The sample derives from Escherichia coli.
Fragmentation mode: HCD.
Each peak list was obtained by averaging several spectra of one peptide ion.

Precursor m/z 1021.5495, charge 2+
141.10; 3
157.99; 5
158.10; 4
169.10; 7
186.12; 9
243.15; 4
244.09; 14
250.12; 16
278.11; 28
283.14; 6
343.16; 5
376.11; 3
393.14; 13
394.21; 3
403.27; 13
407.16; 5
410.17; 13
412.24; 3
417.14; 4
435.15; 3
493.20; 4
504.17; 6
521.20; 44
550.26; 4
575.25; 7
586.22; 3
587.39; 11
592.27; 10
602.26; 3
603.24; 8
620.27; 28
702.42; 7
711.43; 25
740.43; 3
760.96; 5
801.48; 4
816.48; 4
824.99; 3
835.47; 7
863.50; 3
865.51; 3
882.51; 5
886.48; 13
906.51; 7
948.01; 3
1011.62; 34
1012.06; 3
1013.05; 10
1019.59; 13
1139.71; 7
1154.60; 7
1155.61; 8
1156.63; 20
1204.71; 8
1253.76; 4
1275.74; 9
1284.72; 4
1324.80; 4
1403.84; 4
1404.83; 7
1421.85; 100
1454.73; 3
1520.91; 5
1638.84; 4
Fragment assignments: 278.11 b2 +NY, 393.14 b3 +D, 521.20 b4 +Q, 620.27 b5 +V, 1454.73 b13, 1638.84 b15 +AI, 1404.83 y13-H2O, 816.48 y15-H2O²⁺, 376.11 b3-NH3, 504.17 b4-NH3, 602.26 b5-H2O, 603.24 b5-NH3, 250.12 a2, 493.20 a4, 592.27 a5, 283.14 internal-PAN, 343.16 internal-DQV, 407.16 internal-YDQ
Candidates:
1) NYDQVPANKPIVDAIK(cm)AK (0.90)
Chemical formula: C91H148N24O29
Calculated mass: 2041.0844 Da
Explained intensity: 31%
Bonds covered: 6 of 17
Protein: Leu/Ile/Val-binding protein (livJ, P0AD96)
Residues: 274-291
Taxon: Escherichia coli